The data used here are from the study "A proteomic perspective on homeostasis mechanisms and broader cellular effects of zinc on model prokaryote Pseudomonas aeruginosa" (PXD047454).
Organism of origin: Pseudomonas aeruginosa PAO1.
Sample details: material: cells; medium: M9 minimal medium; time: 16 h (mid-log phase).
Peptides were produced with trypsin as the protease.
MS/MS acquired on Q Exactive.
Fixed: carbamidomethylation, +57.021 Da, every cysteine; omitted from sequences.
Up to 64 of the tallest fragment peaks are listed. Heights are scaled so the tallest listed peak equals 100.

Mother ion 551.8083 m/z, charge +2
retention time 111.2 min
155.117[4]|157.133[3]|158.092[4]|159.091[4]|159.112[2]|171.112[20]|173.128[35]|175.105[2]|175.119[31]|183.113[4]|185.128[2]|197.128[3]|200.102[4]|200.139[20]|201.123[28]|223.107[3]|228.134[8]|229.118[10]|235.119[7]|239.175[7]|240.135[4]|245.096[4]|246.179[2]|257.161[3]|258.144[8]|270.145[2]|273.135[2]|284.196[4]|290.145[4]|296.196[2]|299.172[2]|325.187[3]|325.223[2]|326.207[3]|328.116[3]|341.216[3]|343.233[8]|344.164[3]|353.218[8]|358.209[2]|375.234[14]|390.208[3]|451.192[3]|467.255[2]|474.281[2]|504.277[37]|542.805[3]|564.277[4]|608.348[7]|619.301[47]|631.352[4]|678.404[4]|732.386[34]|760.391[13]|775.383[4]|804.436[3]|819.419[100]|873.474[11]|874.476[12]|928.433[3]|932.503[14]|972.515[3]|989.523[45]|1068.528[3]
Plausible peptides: {"LGLSLDETVR": "99%"}
Formula: C47H83N13O17
Calculated monoisotopic mass: 1101.6030 Da
Explained intensity: 70%
Bond coverage: 8 of 9
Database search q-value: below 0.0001
Protein: Glycine dehydrogenase (decarboxylating) 1 (gcvP1, Q9I137)
Location: 425-434
Species: Pseudomonas aeruginosa
Residues the ladder does not order: T8-V9
Interpreted peaks:
819.419  y7
619.301  y5
989.523  y9
504.277  y4
173.128  LS-CO internal
732.386  y6
175.119  y1
201.123  LS internal
171.112  b2
375.234  y3
932.503  y8
229.118  LD internal
258.144  GLS internal
353.218  b4-H2O
183.113  LS-H2O internal
158.092  y1-NH3
284.196  b3
240.135  GLS-H2O internal
257.161  y2-NH3
542.805  prec-H2O²⁺
358.209  y3-NH3